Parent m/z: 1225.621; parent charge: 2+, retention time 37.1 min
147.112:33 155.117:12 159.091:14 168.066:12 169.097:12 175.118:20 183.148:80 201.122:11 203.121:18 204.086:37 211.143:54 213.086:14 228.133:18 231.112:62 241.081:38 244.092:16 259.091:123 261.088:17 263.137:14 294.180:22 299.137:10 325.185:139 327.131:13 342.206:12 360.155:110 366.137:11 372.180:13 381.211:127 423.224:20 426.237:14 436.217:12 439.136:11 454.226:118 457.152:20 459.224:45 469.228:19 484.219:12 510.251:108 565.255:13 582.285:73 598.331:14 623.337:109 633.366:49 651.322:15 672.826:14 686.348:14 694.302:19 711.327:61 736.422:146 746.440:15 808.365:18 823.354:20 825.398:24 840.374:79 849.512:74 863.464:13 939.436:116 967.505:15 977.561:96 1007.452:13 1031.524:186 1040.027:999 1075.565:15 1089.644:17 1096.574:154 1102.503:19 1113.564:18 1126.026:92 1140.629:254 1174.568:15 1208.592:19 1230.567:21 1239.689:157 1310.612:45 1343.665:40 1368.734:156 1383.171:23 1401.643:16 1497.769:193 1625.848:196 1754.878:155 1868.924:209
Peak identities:
y1: 147.112
IP-CO internal: 183.148
IP internal: 211.143
LN internal: 228.133
b2-H2O: 241.081
NE internal: 244.092
b2: 259.091
VY internal: 263.137
y2: 294.180
PLN internal: 325.185
b3: 372.180
y3: 381.211
PLNE internal: 454.226
b4: 469.228
y4: 510.251
PLNEQ internal: 582.285
y5: 623.337
PLNEQE internal: 711.327
y6: 736.422
b7-NH3: 808.365
b7: 825.398
y7: 849.512
y8: 977.561
y17-NH3++: 1031.524
y17++: 1040.027
y18++: 1096.574
y9: 1140.629
y10: 1239.689
b11: 1310.612
y11: 1368.734
y12: 1497.769
y13: 1625.848
y14: 1754.878
y15: 1868.924
Sequence: EEIPLNEQEEVYQILLESFK (99%)
Modified residues: none
Explained intensity: 78%
Bonds covered: 18 of 19
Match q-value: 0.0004
Order taken from the database: none

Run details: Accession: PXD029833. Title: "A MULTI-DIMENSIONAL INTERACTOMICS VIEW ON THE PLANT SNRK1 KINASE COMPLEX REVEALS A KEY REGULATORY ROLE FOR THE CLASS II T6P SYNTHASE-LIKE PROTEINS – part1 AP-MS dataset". Sampled organism(s): Arabidopsis thaliana. Protease for the digest: trypsin.